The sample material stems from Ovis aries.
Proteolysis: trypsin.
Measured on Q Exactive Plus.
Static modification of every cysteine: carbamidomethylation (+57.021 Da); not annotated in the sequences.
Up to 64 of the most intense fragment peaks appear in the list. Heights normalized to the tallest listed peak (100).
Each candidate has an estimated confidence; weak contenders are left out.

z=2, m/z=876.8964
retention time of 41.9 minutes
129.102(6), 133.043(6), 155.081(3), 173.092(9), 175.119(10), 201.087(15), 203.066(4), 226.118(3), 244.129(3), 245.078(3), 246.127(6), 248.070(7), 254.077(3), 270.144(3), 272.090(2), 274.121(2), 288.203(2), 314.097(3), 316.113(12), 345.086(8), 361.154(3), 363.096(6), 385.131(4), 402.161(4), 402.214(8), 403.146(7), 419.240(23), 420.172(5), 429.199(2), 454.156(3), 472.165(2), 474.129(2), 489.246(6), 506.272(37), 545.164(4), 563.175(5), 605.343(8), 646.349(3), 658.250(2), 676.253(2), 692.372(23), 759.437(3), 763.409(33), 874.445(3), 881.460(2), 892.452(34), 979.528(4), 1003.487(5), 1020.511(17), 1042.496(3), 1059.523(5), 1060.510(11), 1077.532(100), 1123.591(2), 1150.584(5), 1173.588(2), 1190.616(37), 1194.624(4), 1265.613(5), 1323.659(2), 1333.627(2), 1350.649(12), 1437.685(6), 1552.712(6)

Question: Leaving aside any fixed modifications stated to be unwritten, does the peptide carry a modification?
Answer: Nope.

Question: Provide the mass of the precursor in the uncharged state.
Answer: 1751.778 Da, the result of (m/z minus 1.00728) times 2.

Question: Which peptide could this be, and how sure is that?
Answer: AEDSCLGQEASVSPFR
Assignment confidence: confident, 99%

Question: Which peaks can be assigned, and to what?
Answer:
m/z 175.119: y1
m/z 419.240: y3
m/z 506.272: y4
m/z 605.343: y5
m/z 692.372: y6
m/z 763.409: y7
m/z 892.452: y8
m/z 1020.511: y9
m/z 1077.532: y10
m/z 1190.616: y11
m/z 1350.649: y12
m/z 1437.685: y13
m/z 1552.712: y14
m/z 201.087: b2
m/z 316.113: b3
m/z 403.146: b4
m/z 563.175: b5
m/z 402.214: y3-17
m/z 489.246: y4-17
m/z 874.445: y8-18
m/z 1003.487: y9-17
m/z 1059.523: y10-18
m/z 1060.510: y10-17
m/z 1173.588: y11-17
m/z 1333.627: y12-17
m/z 385.131: b4-18
m/z 545.164: b5-18
m/z 658.250: b6-18
m/z 173.092: a2
m/z 203.066: internal-DS
m/z 245.078: internal-ED
m/z 246.127: internal-CL-28
m/z 248.070: internal-SC
m/z 274.121: internal-CL
m/z 345.086: internal-DSC-18
m/z 361.154: internal-SCL
m/z 363.096: internal-DSC
m/z 133.043: immonium C(cam)

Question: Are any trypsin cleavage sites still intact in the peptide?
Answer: No missed cleavages.

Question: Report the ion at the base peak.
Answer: The peak at m/z 1077.532 belongs to y10, i.e. the last 10 residues (GQEASVSPFR), charge 1+.

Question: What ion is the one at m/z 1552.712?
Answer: m/z 1552.712 = y14; the last 14 residues (DSCLGQEASVSPFR), charge 1+.